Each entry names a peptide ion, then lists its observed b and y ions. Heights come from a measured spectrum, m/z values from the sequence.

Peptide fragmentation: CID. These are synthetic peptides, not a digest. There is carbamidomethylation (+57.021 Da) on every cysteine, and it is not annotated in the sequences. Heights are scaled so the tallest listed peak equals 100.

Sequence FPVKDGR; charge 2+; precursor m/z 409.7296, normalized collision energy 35
175.119 5 y1
232.140 78 y2
236.650 1 b4 2+
245.128 19 b2
287.669 10 y5 2+
336.195 100 y6 2+
344.197 10 b3
347.167 17 y3
472.292 5 b4
475.262 28 y4
574.331 39 y5
587.319 52 b5
671.383 7 y6

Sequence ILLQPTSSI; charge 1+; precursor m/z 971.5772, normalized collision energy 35
340.259 1 b3
468.318 11 b4
504.266 100 y5
632.325 15 y6
666.419 6 b6
745.409 10 y7
753.451 14 b7
840.483 24 b8
858.493 2 y8

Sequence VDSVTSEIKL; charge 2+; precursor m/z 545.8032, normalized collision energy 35
215.103 30 b2
260.197 52 y2
295.181 5 y5 2+
302.135 12 b3
345.705 3 y6 2+
373.281 29 y3
395.239 3 y7 2+
401.203 15 b4
438.755 13 y8 2+
480.256 95 b9 2+
496.269 17 y9 2+
502.324 65 y4
589.356 50 y5
690.403 100 y6
718.325 26 b7
789.472 15 y7
831.409 80 b8
876.504 84 y8
959.504 43 b9
991.531 12 y9

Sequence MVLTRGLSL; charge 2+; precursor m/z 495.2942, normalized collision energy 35
219.134 31 y2
231.116 35 b2
329.689 3 b6 2+
344.200 9 b3
380.240 9 y7 2+
386.231 4 b7 2+
389.239 4 y4
429.774 30 y8 2+
445.248 5 b4
545.341 4 y5
601.349 7 b5
646.388 21 y6
658.370 3 b6
759.472 100 y7
771.455 53 b7
858.541 19 y8

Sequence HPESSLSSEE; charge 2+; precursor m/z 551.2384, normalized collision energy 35
235.119 4 b2
277.103 13 y2
364.162 28 b3
413.190 3 b8 2+
451.194 52 b4
477.712 44 b9 2+
538.226 9 b5
564.251 5 y5
651.310 59 b6
738.342 62 b7
825.374 40 b8
867.358 2 y8
954.416 100 b9